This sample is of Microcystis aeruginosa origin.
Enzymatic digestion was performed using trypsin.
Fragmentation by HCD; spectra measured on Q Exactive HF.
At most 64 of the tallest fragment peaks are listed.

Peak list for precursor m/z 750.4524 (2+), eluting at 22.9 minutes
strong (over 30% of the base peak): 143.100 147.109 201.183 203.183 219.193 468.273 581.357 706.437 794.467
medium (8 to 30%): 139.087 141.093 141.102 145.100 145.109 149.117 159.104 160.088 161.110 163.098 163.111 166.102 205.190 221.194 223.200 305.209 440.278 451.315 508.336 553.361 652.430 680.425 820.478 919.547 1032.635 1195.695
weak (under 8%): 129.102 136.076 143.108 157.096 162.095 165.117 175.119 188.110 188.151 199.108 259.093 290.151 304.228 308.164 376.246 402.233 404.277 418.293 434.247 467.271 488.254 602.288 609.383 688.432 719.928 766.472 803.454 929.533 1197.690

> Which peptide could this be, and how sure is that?
[iTRAQ8plex]-YLVNPTGK[iTRAQ8plex] (0.99)

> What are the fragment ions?
mz,ion
451.32,y1
508.34,y2
609.38,y3
706.44,y4
820.48,y5
919.55,y6
1032.64,y7
468.27,b1
581.36,b2
680.43,b3
794.47,b4
688.43,y4-H2O
803.45,y5-NH3
402.23,y5-NH3^2+
440.28,a1
553.36,a2
652.43,a3
766.47,a4
136.08,Imm-Y
305.21,intact tag